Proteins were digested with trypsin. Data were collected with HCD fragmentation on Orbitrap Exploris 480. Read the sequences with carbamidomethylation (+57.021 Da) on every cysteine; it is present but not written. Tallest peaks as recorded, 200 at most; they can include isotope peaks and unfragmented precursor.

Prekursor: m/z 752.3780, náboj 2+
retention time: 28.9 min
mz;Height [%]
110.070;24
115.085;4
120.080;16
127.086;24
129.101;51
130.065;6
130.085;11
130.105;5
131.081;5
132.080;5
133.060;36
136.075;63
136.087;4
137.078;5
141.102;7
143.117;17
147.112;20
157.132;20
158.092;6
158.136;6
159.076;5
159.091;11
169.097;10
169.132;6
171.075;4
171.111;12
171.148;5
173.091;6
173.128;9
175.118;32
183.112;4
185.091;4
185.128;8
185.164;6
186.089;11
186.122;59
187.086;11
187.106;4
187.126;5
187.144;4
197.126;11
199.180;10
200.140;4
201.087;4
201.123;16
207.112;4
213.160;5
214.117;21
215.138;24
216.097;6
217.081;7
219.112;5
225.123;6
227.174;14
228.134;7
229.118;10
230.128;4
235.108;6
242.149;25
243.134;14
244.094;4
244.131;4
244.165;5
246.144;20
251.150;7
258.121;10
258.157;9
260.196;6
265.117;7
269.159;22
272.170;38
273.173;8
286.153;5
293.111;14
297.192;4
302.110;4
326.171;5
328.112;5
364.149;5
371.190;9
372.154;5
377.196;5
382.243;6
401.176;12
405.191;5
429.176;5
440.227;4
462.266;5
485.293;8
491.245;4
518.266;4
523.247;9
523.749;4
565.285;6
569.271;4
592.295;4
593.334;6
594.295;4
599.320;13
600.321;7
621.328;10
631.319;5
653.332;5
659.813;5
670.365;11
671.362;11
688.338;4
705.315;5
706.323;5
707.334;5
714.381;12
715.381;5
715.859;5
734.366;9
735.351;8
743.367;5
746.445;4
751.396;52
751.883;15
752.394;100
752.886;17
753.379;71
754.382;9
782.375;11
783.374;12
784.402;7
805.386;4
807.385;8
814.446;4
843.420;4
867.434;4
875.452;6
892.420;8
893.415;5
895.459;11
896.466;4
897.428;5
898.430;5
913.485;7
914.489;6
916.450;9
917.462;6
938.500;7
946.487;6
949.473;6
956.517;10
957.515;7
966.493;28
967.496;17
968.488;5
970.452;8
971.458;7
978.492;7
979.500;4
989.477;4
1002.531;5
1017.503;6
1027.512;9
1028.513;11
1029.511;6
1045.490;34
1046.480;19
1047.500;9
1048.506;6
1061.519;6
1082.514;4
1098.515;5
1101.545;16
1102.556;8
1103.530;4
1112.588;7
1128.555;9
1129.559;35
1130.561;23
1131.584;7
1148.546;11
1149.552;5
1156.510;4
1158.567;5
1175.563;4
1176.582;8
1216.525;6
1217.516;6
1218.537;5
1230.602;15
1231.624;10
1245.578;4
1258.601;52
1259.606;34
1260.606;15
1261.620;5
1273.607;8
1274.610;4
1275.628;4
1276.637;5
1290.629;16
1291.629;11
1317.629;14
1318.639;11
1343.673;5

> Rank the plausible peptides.
NVPARDEIAYEIN
Chance of being right: 0.99
Alternatives: none found

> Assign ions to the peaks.
133.060	y1
136.075	Imm-Y
137.078	Imm-Y 13C
186.122	a2
187.126	a2 13C
214.117	b2
228.134	y2-H2O
229.118	y2-NH3
246.144	y2
364.149	internal-AYE
401.176	internal-RDE
565.285	b10++
653.332	b6
743.367	precursor-H2O++
754.382	a7
782.375	b7
895.459	b8
896.466	b8 13C
938.500	a9
949.473	b9-NH3
966.493	b9
967.496	b9 13C
1129.559	b10
1130.561	b10 13C
1175.563	y10-H2O
1230.602	a11
1258.601	b11
1259.606	b11 13C
1260.606	b11 13C2
1261.620	b11 13C3
1273.607	y11-NH3
1274.610	y11-NH3 13C
1290.629	y11
1291.629	y11 13C

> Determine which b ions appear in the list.
b2, b6, b7, b8, b9, b10 and b11.

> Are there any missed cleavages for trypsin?
n = 1; after R5.

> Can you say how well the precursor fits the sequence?
Theoretical m/z = 752.3755, thus error = +3.3 ppm.